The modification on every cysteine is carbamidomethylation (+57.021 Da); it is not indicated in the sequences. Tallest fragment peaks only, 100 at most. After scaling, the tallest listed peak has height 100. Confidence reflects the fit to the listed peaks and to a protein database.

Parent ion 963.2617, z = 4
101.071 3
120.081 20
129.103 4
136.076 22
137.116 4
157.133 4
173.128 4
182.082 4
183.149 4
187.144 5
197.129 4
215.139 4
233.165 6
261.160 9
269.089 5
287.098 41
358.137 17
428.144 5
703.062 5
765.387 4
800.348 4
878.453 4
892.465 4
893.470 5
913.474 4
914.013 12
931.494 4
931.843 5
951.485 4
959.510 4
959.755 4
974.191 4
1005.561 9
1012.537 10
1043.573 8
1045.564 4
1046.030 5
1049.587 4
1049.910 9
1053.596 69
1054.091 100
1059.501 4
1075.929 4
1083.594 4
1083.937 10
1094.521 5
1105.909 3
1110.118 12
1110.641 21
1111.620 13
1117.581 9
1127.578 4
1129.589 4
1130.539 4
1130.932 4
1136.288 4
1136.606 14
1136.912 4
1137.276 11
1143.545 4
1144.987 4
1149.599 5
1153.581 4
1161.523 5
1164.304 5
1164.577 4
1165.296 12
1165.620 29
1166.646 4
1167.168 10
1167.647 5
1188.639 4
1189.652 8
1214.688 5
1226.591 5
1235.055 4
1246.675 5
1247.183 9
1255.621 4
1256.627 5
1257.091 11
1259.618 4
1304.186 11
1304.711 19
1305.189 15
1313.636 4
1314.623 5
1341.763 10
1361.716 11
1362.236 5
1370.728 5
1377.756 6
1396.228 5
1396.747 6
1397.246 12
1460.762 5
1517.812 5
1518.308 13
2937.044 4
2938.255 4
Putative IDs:
1) DGNASGTTLLEALDCILPPTRPTDKPLRLPLQDVY - strong, 90%
PTMs: only the fixed ones | Molecular formula: C169H277N45O55S | Theoretical neutral mass: 3848.9982 Da | Precursor error: +5.0 ppm | Cleavages seen: 12 of 34 | Precursor neutral mass: 3849.018 Da | Residues the ladder does not order: D1-N3, S5-T8, C15-I16, P18-D24, K25-V34
Interpreted peaks: [(101.071, "Imm-Q"), (136.076, "Imm-Y"), (182.082, "y1"), (269.089, "b3-H2O"), (287.098, "b3"), (358.137, "b4"), (428.144, "b5-NH3"), (800.348, "b9-NH3"), (974.191, "y25³⁺"), (1049.587, "y27³⁺"), (1053.596, "y18²⁺"), (1054.091, "y18²⁺ 13C"), (1059.501, "b11"), (1110.118, "y19²⁺"), (1130.539, "b12"), (1188.639, "y32³⁺"), (1226.591, "b13-NH3"), (1246.675, "y21²⁺"), (1247.183, "y21²⁺ 13C"), (1304.186, "y22²⁺"), (1341.763, "y11"), (1460.762, "y25²⁺")]

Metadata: Species sampled: Homo sapiens. Recorded for this sample: extract: whole proteome; method: triplex SILAC (light/medium/heavy), basic reversed-phase fractionation, Q Exactive; silac mix: light DMSO, medium lenalidomide 1 uM, heavy lenalidomide 10 uM; fraction: 07. Frag. method: HCD.